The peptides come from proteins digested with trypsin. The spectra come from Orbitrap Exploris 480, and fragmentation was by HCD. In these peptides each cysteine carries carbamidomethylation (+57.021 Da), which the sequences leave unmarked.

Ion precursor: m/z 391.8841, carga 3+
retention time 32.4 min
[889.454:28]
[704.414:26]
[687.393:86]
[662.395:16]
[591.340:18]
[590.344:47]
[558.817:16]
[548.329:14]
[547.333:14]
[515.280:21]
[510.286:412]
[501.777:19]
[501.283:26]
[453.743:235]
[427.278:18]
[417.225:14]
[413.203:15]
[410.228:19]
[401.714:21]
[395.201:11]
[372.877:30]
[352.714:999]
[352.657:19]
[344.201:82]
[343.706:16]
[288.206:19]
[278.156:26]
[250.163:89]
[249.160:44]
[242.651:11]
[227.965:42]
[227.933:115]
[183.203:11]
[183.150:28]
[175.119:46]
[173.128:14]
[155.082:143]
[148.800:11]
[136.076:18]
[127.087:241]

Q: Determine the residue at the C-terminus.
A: Residue: arginine (R).

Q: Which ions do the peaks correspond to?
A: 175.119 -> y1 +R, 288.206 -> y2 +L, 704.414 -> y5 +PYR, 352.714 -> y5++, 410.228 -> y6++ +D, 453.743 -> y7++ +S, 510.286 -> y8++ +L, 558.817 -> y9++ +P, 372.877 -> y9+++, 155.082 -> b2 +GP, 427.278 -> y3-NH3, 590.344 -> y4-NH3, 687.393 -> y5-NH3, 344.201 -> y5-NH3++, 401.714 -> y6-NH3++, 889.454 -> y7-NH3, 501.283 -> y8-H2O++, 501.777 -> y8-NH3++, 127.087 -> a2, 413.203 -> internal-PLSD, 417.225 -> internal-PYR, 136.076 -> immonium Y

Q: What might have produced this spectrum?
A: GPLSDPYRLR (confidence 99%)